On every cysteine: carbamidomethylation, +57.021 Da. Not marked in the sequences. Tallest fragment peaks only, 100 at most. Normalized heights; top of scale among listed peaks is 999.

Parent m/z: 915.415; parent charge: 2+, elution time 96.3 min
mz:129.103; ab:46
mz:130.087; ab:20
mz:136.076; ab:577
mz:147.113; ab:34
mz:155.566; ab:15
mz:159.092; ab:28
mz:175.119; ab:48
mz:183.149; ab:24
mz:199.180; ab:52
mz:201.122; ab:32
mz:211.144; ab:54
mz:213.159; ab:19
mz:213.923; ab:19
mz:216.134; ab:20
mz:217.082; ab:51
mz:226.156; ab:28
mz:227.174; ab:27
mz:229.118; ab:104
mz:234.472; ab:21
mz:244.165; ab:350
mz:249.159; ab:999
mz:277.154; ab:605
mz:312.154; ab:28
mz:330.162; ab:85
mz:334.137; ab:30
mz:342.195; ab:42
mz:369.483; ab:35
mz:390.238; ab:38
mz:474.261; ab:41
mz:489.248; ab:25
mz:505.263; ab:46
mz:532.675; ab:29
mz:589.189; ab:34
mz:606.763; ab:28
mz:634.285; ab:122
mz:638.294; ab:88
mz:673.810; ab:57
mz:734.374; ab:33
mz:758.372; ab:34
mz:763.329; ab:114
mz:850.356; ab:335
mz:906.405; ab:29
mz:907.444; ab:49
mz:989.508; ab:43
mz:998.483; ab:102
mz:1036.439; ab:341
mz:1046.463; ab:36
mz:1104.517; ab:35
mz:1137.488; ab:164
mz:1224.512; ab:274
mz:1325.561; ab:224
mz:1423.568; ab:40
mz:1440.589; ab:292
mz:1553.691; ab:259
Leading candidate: YLLDTSTWSECTEPK
Confidence: 99%
PTMs: only the fixed ones
Formula: C80H120N18O29S
Calculated mass: 1828.8189 Da
Matched intensity: 84%
Bonds covered: 12 of 14
Measured neutral mass: 1828.815 Da
Order not fixed by the main ion series: Y1-L2, T12-E13
Annotated peaks:
mz,ion
129.103,y1-H2O
130.087,y1-NH3
136.076,imm. Y
147.113,y1
159.092,imm. W
199.180,int LL-CO
201.122,int LD-CO
217.082,int DT
226.156,y2-H2O
227.174,int LL
229.118,int LD
244.165,y2
249.159,a2
277.154,b2
390.238,b3
474.261,y4
505.263,b4
634.285,y5
763.329,y6
850.356,y7
906.405,p-H2O 2+
1036.439,y8
1137.488,y9
1224.512,y10
1325.561,y11
1423.568,y12-NH3
1440.589,y12
1553.691,y13

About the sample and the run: Species: Homo sapiens. Recorded for this sample: strain: LoVo. Tandem mass spectra were obtained by HCD.